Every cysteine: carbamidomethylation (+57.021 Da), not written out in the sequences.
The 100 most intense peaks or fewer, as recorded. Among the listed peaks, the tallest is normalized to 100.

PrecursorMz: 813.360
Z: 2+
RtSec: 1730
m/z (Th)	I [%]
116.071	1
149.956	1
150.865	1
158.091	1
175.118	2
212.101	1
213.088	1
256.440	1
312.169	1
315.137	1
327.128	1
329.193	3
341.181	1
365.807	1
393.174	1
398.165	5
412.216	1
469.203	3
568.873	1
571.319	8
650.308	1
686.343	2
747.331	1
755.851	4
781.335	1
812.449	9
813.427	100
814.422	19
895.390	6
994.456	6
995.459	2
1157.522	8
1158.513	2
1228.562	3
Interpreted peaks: 175.118 is y_1 +R, 650.308 is y_5, 895.390 is y_7 +NM, 994.456 is y_8 +V, 1157.522 is y_9 +Y, 1228.562 is y_10 +A, 755.851 is y_13^2+ +PNA, 213.088 is b_2 +DP, 327.128 is b_3 +N, 398.165 is b_4 +A, 469.203 is b_5 +A, 158.091 is y_1-NH3, 747.331 is y_13-NH3^2+, 212.101 is int(PN), 995.459 is y_8 iso1
Candidate peptides:
- DPNAAYVNMSNHHR [99%]
Mods: none; Theoretical neutral mass: 1624.7165 Da; Intensity explained: 23%; Bonds covered: 9 of 13; Protein's organism: Homo sapiens; Neutral mass: 1624.705 Da

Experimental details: Sampled organism(s): Homo sapiens. The method of fragmentation was HCD.